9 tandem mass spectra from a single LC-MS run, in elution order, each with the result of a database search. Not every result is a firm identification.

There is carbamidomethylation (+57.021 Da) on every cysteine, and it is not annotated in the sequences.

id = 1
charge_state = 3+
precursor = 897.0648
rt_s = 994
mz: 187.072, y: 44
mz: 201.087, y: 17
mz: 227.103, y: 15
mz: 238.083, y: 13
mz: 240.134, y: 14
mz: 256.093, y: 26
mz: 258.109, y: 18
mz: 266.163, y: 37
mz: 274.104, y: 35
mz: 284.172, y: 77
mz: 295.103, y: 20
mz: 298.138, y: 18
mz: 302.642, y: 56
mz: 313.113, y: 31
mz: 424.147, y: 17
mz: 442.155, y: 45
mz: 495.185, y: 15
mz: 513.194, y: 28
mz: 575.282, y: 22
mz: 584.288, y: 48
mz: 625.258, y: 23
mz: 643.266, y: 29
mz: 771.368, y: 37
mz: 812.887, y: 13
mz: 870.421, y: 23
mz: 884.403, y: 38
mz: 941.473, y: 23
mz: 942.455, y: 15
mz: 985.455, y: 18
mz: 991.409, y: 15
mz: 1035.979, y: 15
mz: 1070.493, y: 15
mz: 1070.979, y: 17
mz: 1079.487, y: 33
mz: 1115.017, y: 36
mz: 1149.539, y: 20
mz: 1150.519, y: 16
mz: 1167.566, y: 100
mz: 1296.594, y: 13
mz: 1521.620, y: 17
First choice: EGSGEASTSEEKEAEPEAVKDEDHK isolated at M+1
Assignment confidence: firm
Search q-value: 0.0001; Neutral mass: 2688.173 Da (M+1 peak)
Assigned peaks:
187.07,b_2
201.09,EA internal
227.10,EP internal
256.09,b_3-H2O
258.11,GEA internal
266.16,y_2-H2O
274.10,b_3
284.17,y_2
298.14,AEP internal
313.11,b_4-H2O
442.16,b_5-H2O
513.19,b_6-H2O
575.28,y_10-H2O++
584.29,y_10++
625.26,y_5-H2O
643.27,y_5
771.37,y_6
812.89,y_14++
870.42,y_7
941.47,y_8
985.46,y_17++
1035.98,y_18++
1070.98,y_19-NH3++
1079.49,y_19++
1115.02,y_20++
1149.54,y_10-H2O
1167.57,y_10
1296.59,y_11
1521.62,b_15

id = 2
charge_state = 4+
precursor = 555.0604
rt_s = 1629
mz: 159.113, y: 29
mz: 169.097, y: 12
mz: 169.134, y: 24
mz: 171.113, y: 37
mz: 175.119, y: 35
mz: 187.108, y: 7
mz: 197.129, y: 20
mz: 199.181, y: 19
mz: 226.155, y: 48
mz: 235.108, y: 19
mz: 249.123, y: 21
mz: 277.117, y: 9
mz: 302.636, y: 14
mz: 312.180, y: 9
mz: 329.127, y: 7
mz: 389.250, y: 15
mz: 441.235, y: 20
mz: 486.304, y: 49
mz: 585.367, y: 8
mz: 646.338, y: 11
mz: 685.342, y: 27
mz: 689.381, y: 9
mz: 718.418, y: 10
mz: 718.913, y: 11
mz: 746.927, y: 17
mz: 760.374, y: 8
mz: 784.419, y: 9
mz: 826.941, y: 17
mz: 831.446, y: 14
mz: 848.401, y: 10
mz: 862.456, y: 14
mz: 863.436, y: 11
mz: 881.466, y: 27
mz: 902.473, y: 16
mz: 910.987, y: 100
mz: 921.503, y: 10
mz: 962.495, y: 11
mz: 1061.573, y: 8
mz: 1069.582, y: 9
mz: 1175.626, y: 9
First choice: VAPKPACGPLRPIVNCPTLR isolated at M+1
Assignment confidence: firm
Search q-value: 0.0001; Neutral mass: 2216.212 Da (M+1 peak)
Assigned peaks:
169.10,AP internal
171.11,b_2
175.12,y_1
226.16,PK internal
329.13,PAC internal
389.25,y_3
486.30,y_4
646.34,y_5
718.42,y_12++
746.93,y_13++
760.37,y_6
826.94,y_14++
862.46,y_15++
902.47,y_16-NH3++
910.99,y_16++
1069.58,y_9

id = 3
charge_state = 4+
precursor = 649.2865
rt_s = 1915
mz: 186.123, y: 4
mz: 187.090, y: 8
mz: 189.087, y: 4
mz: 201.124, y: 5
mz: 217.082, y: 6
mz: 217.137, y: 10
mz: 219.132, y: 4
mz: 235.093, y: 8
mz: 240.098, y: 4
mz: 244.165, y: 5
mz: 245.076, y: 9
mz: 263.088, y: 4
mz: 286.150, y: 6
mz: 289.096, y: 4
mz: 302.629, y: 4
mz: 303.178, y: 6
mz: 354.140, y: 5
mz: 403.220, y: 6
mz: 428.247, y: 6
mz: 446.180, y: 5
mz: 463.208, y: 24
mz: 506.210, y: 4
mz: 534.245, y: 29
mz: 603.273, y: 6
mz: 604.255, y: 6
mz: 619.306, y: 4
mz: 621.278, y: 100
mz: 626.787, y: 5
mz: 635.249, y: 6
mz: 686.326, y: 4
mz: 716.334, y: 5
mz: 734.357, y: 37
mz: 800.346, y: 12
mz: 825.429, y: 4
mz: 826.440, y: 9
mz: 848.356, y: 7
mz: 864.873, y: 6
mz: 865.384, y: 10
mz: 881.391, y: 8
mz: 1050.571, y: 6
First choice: MMKDEVFKQDMTDEMLSACQR isolated at M+1
Assignment confidence: firm
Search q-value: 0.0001; Neutral mass: 2593.117 Da (M+1 peak)
Assigned peaks:
187.09,b_3-H2O++
189.09,TD-CO internal
201.12,LS internal
217.08,TD internal
235.09,a_2
245.08,b_2-H2O
263.09,b_2
286.15,y_2-NH3
289.10,CQ internal
302.63,y_5-NH3++
303.18,y_2
446.18,y_3-NH3
463.21,y_3
506.21,b_4
534.25,y_4
604.26,y_5-NH3
621.28,y_5
626.79,b_10++
635.25,b_5
734.36,y_6
800.35,b_13++
848.36,y_14-NH3++
864.87,b_14++
881.39,b_7

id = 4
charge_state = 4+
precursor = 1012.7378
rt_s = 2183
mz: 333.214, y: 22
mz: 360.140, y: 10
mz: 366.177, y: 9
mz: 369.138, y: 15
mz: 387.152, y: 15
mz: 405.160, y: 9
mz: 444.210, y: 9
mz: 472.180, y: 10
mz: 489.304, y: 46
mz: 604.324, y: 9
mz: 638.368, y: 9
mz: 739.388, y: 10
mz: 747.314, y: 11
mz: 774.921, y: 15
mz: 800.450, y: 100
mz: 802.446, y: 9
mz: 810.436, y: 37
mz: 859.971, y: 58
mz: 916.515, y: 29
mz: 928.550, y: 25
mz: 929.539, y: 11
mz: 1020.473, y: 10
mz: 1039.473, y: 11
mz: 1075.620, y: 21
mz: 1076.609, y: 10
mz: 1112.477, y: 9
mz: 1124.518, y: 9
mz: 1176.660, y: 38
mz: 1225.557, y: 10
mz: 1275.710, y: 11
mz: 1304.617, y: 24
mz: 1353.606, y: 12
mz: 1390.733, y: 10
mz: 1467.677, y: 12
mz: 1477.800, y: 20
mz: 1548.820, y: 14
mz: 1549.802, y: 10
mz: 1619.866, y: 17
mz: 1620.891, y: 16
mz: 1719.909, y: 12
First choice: SSTEENVDLHIQCTENDNQIVAASDVTFKPVDGVSVK isolated at M+2
Assignment confidence: tentative
Close rivals: SSTEENVDLHIQCTEN(+0.98)DNQIVAASDVTFKPVDGVSVK isolated at M+1 (speculative); SSTEENVDLHIQCTENDN(+0.98)QIVAASDVTFKPVDGVSVK isolated at M+1 (speculative)
Neutral mass: 4046.922 Da (M+2 peak)
Assigned peaks for the first candidate:
333.21,y_3
360.14,TEE internal
366.18,DLH internal
387.15,b_4-H2O
405.16,b_4
472.18,NDNQ internal
489.30,y_5
604.32,y_6
638.37,y_12++
739.39,y_14++
747.31,b_7
774.92,y_15++
800.45,y_8
810.44,y_16++
859.97,y_17++
916.52,y_18++
928.55,y_9
1075.62,y_10
1112.48,b_10
1176.66,y_11
1225.56,b_11
1275.71,y_12
1353.61,b_12
1390.73,y_13
1477.80,y_14
1548.82,y_15
1619.87,y_16

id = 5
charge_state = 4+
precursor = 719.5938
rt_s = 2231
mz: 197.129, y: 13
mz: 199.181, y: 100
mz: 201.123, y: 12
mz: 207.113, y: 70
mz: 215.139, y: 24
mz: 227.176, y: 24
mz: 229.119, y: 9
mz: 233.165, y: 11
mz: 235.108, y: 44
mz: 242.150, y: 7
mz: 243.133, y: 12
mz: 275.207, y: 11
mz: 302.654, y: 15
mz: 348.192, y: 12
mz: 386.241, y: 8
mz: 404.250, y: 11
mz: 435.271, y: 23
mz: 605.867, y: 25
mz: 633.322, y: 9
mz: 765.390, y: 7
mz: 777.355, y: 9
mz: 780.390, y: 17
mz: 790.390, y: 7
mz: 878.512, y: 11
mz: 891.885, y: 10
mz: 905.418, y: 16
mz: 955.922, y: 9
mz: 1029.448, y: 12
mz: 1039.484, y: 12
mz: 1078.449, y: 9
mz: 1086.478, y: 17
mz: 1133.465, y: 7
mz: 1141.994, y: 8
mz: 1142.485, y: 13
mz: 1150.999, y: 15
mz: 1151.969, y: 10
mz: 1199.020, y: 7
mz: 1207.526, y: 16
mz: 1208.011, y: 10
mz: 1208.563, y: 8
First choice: LISFLENFQNDRQDDMQFNDEKK isolated at M+1
Assignment confidence: firm
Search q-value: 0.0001; Neutral mass: 2874.346 Da (M+1 peak)
Assigned peaks:
199.18,a_2
201.12,IS internal
207.11,SF-CO internal
215.14,LE-CO internal
227.18,b_2
235.11,SF internal
243.13,LE internal
275.21,y_2
348.19,ISF internal
386.24,y_3-H2O
404.25,y_3
633.32,y_5
777.36,y_12++
780.39,y_6
891.89,y_14++
955.92,y_15++
1029.45,y_16++
1039.48,y_8
1086.48,y_17++
1141.99,y_18-H2O++
1142.49,y_18-NH3++
1151.00,y_18++
1199.02,y_19-NH3++
1207.53,y_19++

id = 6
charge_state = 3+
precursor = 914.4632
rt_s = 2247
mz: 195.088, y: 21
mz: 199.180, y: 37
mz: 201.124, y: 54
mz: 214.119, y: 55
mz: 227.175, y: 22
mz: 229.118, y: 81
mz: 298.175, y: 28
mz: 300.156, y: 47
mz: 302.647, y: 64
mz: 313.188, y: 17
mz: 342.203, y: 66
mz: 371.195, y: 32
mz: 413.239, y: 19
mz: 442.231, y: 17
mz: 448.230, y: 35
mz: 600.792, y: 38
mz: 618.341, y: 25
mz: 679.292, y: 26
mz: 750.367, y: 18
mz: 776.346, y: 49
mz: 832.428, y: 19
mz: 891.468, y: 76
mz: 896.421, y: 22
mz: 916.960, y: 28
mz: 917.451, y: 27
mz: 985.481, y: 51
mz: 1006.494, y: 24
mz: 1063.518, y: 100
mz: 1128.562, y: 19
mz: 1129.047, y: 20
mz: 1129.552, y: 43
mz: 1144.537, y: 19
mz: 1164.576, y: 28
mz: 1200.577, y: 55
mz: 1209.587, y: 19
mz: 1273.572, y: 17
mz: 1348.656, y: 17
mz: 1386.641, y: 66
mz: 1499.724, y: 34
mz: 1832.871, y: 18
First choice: LDLAASSIHGYIIGEHGDSSVAVWSR isolated at M+1
Assignment confidence: firm
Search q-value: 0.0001; Neutral mass: 2740.368 Da (M+1 peak)
Assigned peaks:
195.09,HG internal
199.18,II-CO internal
201.12,a_2
227.18,II internal
229.12,b_2
300.16,DLA internal
342.20,b_3
371.20,DLAA internal
413.24,b_4
448.23,y_3
600.79,y_11++
618.34,y_5
750.37,y_14++
891.47,y_8
985.48,y_18++
1006.49,y_9
1063.52,y_10
1128.56,b_11
1129.05,y_21++
1129.55,y_21++ isotope
1164.58,y_22++
1200.58,y_11
1386.64,y_13
1499.72,y_14

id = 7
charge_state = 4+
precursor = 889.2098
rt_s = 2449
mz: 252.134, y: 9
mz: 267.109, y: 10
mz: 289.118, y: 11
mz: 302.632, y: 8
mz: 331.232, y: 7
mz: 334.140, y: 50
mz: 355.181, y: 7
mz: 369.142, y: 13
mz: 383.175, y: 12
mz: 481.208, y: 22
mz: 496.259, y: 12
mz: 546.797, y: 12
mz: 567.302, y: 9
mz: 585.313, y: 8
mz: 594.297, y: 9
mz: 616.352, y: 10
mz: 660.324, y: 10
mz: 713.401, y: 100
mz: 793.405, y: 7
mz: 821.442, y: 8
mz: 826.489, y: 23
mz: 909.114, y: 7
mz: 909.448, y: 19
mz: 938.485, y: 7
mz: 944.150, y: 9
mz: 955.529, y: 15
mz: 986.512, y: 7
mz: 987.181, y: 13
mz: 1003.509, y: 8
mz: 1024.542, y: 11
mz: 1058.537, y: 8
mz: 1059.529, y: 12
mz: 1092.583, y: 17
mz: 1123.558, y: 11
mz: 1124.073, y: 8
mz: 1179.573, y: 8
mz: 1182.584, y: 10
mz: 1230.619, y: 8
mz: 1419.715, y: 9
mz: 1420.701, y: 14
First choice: DAFFLKVETMHVQDKIDIDNVHELPPGMLAK isolated at M+3
Assignment confidence: good
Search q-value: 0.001; Neutral mass: 3552.810 Da (M+3 peak)
Assigned peaks:
252.13,PPG internal
267.11,HE internal
331.23,y_3
334.14,b_3
383.18,PPGM internal
481.21,b_4
496.26,PPGML internal
546.80,y_10++
594.30,b_5
616.35,y_6
660.32,b_11++
713.40,y_7
821.44,b_7
826.49,y_8
909.11,b_23+++
909.45,b_23+++ isotope
955.53,y_9
986.51,y_26+++
1058.54,y_19-NH3++
1092.58,y_10
1123.56,b_19++
1182.58,b_10
1419.72,b_24++

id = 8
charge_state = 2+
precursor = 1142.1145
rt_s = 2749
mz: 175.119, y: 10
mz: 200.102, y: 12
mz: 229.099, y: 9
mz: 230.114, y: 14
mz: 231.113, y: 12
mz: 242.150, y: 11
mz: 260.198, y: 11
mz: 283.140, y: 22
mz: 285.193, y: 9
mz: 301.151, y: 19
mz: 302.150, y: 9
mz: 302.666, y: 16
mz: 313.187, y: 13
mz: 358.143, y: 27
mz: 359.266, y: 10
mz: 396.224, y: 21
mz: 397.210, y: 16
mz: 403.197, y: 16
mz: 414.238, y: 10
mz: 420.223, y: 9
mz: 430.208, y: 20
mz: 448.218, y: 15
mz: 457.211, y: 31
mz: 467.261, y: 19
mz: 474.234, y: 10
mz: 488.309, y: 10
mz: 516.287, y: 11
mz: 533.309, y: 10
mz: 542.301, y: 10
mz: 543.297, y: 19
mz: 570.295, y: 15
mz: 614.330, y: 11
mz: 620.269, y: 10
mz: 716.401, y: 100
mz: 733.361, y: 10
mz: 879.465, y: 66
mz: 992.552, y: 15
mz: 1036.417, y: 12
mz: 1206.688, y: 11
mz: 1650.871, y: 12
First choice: FTAGALAGATSQTLIYPMEVLK isolated at M+1
Assignment confidence: good
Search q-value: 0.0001; Neutral mass: 2282.214 Da (M+1 peak)
Assigned peaks:
200.10,AGA internal
229.10,PM internal
230.11,QT internal
231.11,b_2-H2O
242.15,GAL internal
260.20,y_2
301.15,TAGA internal
302.15,b_3-H2O
313.19,AGAL internal
358.14,PME internal
359.27,y_3
420.22,a_5
430.21,b_5-H2O
448.22,b_5
457.21,PMEV internal
488.31,y_4
543.30,b_6-H2O
570.30,PMEVL internal
614.33,b_7-H2O
716.40,y_6
879.47,y_7
992.55,y_8
1206.69,y_10
1650.87,y_15

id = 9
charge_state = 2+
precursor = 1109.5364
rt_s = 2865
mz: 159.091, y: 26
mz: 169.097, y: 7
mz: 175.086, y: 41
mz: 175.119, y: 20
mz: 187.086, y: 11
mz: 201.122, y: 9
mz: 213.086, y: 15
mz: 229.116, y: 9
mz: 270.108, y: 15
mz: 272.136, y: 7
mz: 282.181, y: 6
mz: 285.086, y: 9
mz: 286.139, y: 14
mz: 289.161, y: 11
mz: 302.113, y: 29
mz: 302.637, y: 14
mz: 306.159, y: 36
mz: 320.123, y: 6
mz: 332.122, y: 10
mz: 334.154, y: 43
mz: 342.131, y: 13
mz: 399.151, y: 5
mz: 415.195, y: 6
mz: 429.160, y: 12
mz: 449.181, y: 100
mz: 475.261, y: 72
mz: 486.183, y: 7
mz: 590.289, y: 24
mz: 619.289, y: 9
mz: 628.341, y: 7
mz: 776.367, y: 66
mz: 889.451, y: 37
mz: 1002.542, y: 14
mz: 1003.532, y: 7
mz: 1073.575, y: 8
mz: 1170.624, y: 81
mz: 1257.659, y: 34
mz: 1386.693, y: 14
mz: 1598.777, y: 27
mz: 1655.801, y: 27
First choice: FWDLGPDESPALIWDSVNR isolated at M+1
Assignment confidence: firm
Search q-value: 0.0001; Neutral mass: 2217.058 Da (M+1 peak)
Assigned peaks:
159.09,imm. W
169.10,PA internal
175.12,y_1
201.12,DL-CO internal
213.09,PD internal
229.12,DL internal
270.11,GPD internal
272.14,y_2-NH3
282.18,PAL internal
286.14,DLG internal
289.16,y_2
302.11,WD internal
306.16,a_2
334.15,b_2
342.13,PDE internal
399.15,GPDE internal
415.20,WDL internal
429.16,PDES internal
449.18,b_3
475.26,y_4
590.29,y_5
619.29,b_5
776.37,y_6
889.45,y_7
1002.54,y_8
1073.58,y_9
1170.62,y_10
1257.66,y_11
1386.69,y_12
1598.78,y_14
1655.80,y_15

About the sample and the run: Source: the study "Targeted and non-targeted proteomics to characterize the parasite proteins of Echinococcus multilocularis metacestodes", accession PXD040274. The sample is from Echinococcus multilocularis. Vesicle tissue lysed in 8 M urea, reduced, alkylated, short SDS-PAGE, lane cut into five slices, in-gel trypsin digestion; nanoLC C18 40-min gradient on Q Exactive, data-dependent top-10 label-free acquisition. Experimental condition: material: metacestode vesicle tissue; method: nanoLC C18, Q Exactive, data-dependent label-free. Enzyme: trypsin. The spectra were recorded with HCD fragmentation.